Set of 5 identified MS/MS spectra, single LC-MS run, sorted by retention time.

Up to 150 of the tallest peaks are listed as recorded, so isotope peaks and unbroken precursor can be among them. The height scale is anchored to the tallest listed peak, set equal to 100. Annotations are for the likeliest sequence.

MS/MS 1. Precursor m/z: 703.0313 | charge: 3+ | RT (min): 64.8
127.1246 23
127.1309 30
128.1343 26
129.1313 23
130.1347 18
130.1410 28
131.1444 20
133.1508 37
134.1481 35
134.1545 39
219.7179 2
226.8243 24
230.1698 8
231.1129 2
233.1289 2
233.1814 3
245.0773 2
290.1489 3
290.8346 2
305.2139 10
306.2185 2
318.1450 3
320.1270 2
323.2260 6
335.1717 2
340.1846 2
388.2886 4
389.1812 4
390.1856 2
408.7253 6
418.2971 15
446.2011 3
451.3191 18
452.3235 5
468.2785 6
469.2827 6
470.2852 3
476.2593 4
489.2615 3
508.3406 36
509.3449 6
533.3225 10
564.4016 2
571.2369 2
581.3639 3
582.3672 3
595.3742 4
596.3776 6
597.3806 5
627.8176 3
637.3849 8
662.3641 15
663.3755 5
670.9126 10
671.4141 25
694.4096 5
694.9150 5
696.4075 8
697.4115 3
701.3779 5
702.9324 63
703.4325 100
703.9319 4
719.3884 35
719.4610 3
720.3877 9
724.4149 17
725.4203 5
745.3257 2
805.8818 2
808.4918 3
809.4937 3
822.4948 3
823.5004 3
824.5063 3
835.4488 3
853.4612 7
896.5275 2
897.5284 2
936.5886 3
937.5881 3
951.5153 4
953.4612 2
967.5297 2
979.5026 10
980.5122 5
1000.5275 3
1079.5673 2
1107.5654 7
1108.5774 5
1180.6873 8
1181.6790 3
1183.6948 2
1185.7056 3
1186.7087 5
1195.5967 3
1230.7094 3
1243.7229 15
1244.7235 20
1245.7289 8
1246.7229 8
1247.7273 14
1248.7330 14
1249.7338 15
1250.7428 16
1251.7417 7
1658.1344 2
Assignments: 451.3191: y1 +K(+304.21), 508.3406: y2 +G, 637.3849: y3 +E, 724.4149: y4 +S, 853.4612: y5 +E, 1000.5275: y6 +F, 418.2971: b1 +(+304.21)-I, 533.3225: b2 +N(+0.98), 662.3641: b3 +E, 719.3884: b4 +G, 979.5026: b6 +PY, 1107.5654: b7 +Q, 835.4488: y5-H2O, 701.3779: b4-H2O, 951.5153: a6, 1079.5673: a7, 318.1450: int. GPY, 389.1812: int. PYQ, 446.2011: int. GPYQ, 305.2139: cleaved tag, 127.1246: reporter ion, 127.1309: reporter ion, 128.1343: reporter ion, 129.1313: reporter ion, 130.1347: reporter ion, 130.1410: reporter ion, 131.1444: reporter ion, 133.1508: reporter ion, 134.1481: reporter ion, 134.1545: reporter ion, 306.2185: cleaved tag M+1, 390.1856: int. PYQ M+1, 452.3235: y1 M+1, 509.3449: y2 M+1, 720.3877: b4 M+1, 725.4203: y4 M+1, 980.5122: b6 M+1, 1108.5774: b7 M+1
Suggested sequence: (+304.21)-IN(+0.98)EGPYQFESEGK(+304.21)
Confidence in the match: secure, 99%
Observed mass: 2106.072 Da

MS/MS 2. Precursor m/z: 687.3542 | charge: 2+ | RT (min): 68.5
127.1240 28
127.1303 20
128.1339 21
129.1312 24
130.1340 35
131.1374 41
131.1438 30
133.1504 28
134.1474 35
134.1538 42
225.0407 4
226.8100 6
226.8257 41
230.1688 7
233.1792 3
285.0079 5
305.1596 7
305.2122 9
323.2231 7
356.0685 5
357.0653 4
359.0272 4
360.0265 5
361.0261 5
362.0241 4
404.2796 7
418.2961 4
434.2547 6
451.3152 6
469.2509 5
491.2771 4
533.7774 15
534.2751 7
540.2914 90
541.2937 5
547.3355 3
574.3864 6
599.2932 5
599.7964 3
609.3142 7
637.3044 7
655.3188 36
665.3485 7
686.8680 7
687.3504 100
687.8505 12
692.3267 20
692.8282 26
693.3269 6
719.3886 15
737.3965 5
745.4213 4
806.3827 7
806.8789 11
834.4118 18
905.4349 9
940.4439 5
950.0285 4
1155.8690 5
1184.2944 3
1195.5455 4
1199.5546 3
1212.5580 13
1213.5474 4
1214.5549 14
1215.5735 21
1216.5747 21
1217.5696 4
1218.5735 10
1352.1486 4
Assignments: 469.2509: y3 +FFR, 540.2914: y4 +A, 655.3188: y5 +N(+0.98), 940.4439: y8 +GLD, 434.2547: b1 +(+304.21)-E, 491.2771: b2 +G, 719.3886: b4 +LD, 834.4118: b5 +N(+0.98), 305.1596: y2-NH3, 687.3504: prec(2+), 305.2122: cleaved tag, 127.1240: reporter ion, 127.1303: reporter ion, 128.1339: reporter ion, 129.1312: reporter ion, 130.1340: reporter ion, 131.1374: reporter ion, 131.1438: reporter ion, 133.1504: reporter ion, 134.1474: reporter ion, 134.1538: reporter ion, 541.2937: y4 M+1, 687.8505: prec(2+) M+1
Suggested sequence: (+304.21)-EGLDN(+0.98)AFFR
Confidence in the match: secure, 99%
From protein: DNA binding HTH domain-containing protein (Bd1238, Q6MNL0); Location: 40-48; Observed mass: 1372.694 Da

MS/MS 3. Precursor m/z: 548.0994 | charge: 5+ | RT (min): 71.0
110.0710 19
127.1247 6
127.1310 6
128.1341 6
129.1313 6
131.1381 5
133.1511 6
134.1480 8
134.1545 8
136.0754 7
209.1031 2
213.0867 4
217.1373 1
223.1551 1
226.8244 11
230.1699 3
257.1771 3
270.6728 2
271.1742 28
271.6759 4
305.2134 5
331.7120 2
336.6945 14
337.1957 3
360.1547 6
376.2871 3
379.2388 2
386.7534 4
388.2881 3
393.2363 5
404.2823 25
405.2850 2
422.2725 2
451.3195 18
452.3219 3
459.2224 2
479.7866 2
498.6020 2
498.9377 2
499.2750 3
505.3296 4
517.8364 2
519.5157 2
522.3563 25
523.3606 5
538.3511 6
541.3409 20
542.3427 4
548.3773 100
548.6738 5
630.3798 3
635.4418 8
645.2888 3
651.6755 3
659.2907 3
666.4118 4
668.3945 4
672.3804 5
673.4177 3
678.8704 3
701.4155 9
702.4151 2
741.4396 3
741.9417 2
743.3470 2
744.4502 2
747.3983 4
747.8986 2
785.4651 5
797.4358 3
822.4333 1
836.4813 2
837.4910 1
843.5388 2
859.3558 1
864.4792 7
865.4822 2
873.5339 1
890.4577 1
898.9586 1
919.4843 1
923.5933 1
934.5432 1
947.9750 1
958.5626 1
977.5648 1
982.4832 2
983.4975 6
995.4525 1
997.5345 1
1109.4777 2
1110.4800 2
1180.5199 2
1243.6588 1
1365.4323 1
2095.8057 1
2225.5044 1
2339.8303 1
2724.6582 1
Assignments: 451.3195: y1 +K(+304.21), 522.3563: y2 +A, 635.4418: y3 +I, 386.7534: y4(2+) +H, 843.5388: y5 +A, 422.2725: y5(2+), 958.5626: y6 +N(+0.98), 479.7866: y6(2+), 678.8704: y9(2+) +FNH, 747.3983: y10(2+) +H, 498.6020: y10(3+), 404.2823: b1 +(+304.21)-V, 541.3409: b2 +H, 271.1742: b2(2+), 672.3804: b3 +M, 336.6945: b3(2+), 785.4651: b4 +L, 393.2363: b4(2+), 499.2750: b6(2+) +PD, 505.3296: y2-NH3, 376.2871: a1, 209.1031: int. AH, 213.0867: int. PD, 360.1547: int. PDF, 459.2224: int. PDFV, 743.3470: int. PDFVHF, 110.0710: imm H, 305.2134: cleaved tag, 127.1247: reporter ion, 127.1310: reporter ion, 128.1341: reporter ion, 129.1313: reporter ion, 131.1381: reporter ion, 133.1511: reporter ion, 134.1480: reporter ion, 134.1545: reporter ion, 271.6759: b2(2+) M+1, 337.1957: b3(2+) M+1, 405.2850: b1 M+1, 452.3219: y1 M+1, 498.9377: y10(3+) M+1, 523.3606: y2 M+1, 542.3427: b2 M+1, 747.8986: y10(2+) M+1
Suggested sequence: (+304.21)-VHMLPDFVHFNHN(+0.98)AHIAK(+304.21)
Confidence in the match: secure, 98%
From protein: Cytochrome c3 (Bd1607, Q6MMM0); Location: 116-133; Observed mass: 2735.461 Da

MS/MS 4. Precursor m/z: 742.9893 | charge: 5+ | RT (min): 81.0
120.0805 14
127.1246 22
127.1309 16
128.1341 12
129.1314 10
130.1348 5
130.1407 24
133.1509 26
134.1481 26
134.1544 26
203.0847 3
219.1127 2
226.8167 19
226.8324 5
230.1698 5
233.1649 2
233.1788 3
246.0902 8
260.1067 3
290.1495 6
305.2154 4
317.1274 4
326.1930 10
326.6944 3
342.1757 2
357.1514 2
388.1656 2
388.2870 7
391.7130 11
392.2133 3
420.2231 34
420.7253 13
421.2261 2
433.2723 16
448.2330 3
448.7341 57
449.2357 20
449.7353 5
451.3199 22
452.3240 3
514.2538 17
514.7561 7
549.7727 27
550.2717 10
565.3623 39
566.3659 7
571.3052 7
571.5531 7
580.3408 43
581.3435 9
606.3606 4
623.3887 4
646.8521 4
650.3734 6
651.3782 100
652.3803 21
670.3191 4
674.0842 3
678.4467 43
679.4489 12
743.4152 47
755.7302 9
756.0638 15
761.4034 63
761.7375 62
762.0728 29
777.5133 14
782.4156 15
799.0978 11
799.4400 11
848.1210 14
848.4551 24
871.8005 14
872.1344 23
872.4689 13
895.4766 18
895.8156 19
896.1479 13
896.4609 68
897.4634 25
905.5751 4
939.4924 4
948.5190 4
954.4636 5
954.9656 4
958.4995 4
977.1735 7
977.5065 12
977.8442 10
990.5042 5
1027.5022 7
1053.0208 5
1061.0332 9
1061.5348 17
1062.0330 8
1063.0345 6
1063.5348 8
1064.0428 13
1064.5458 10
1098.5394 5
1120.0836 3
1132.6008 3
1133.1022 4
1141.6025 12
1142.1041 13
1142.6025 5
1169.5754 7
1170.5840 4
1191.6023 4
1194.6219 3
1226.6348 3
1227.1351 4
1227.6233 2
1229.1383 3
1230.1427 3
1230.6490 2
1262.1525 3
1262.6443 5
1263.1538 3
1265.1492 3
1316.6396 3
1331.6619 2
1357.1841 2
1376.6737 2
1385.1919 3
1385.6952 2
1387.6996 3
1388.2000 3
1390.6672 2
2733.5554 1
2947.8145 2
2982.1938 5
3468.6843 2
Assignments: 451.3199: y1 +K(+304.21), 565.3623: y2 +N, 678.4467: y3 +L, 777.5133: y4 +V, 905.5751: y5 +Q, 1141.6025: y14(2+), 761.4034: y14(3+), 799.0978: y15(3+) +I, 848.1210: y16(3+) +F, 871.8005: y17(3+) +A, 895.4766: y18(3+) +A, 977.1735: y21(3+) +GGM, 433.2723: b2 +(+304.21)-GA, 580.3408: b3 +F, 651.3782: b4 +A, 782.4156: b5 +M, 896.4609: b7 +GG, 1027.5022: b8 +M, 1098.5394: b9 +A, 1169.5754: b10 +A, 1316.6396: b11 +F, 1132.6008: y14-H2O(2+), 203.0847: int. AM, 219.1127: int. AF, 246.0902: int. MGG, 260.1067: int. AMG, 290.1495: int. AFA, 317.1274: int. AMGG, 342.1757: int. NQV, 357.1514: int. NNQ, 120.0805: imm F, 305.2154: cleaved tag, 127.1246: reporter ion, 127.1309: reporter ion, 128.1341: reporter ion, 129.1314: reporter ion, 130.1348: reporter ion, 130.1407: reporter ion, 133.1509: reporter ion, 134.1481: reporter ion, 134.1544: reporter ion, 452.3240: y1 M+1, 566.3659: y2 M+1, 581.3435: b3 M+1, 652.3803: b4 M+1, 679.4489: y3 M+1, 761.7375: y14(3+) M+1, 762.0728: y14(3+) M+2, 848.4551: y16(3+) M+1, 872.1344: y17(3+) M+1, 872.4689: y17(3+) M+2, 895.8156: y18(3+) M+1, 896.1479: y18(3+) M+2, 897.4634: b7 M+1, 977.5065: y21(3+) M+1, 977.8442: y21(3+) M+2, 1133.1022: y14-H2O(2+) M+1, 1142.1041: y14(2+) M+1, 1142.6025: y14(2+) M+2, 1170.5840: b10 M+1
Suggested sequence: (+304.21)-GAFAMGGMAAFIPSK(+304.21)DEEHNNQVLNK(+304.21) plus a sodium ion in place of a proton (+21.982 Da), site not determined
Confidence in the match: probable, 90%
Observed mass: 3709.910 Da

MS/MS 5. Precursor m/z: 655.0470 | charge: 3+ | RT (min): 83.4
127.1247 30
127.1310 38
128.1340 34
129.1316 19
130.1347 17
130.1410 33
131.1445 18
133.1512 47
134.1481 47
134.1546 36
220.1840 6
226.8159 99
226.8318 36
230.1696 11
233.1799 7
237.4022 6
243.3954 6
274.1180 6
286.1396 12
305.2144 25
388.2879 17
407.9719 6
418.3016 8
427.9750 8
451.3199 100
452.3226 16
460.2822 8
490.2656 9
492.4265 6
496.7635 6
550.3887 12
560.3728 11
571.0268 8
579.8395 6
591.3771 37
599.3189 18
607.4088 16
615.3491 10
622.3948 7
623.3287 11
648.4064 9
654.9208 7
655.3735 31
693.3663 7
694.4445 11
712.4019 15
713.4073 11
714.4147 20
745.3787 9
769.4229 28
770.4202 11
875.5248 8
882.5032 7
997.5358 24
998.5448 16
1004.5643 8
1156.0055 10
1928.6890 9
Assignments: 451.3199: y1 +K(+304.21), 550.3887: y2 +V, 607.4088: y3 +G, 694.4445: y4 +S, 599.3189: b2 +(+304.21)-MY, 712.4019: b3 +I, 769.4229: b4 +G, 882.5032: b5 +I, 997.5358: b6 +D, 286.1396: int. GID, 305.2144: cleaved tag, 127.1247: reporter ion, 127.1310: reporter ion, 128.1340: reporter ion, 129.1316: reporter ion, 130.1347: reporter ion, 130.1410: reporter ion, 131.1445: reporter ion, 133.1512: reporter ion, 134.1481: reporter ion, 134.1546: reporter ion, 452.3226: y1 M+1, 713.4073: b3 M+1, 770.4202: b4 M+1, 998.5448: b6 M+1
Suggested sequence: (+304.21)-MYIGIDLGTSGVK(+304.21) via the M+1 peak
Confidence in the match: secure, 99%
Observed mass: 1962.119 Da (M+1 peak)

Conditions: Cleavage enzyme: trypsin. Acquisition instrument: Orbitrap Fusion Lumos.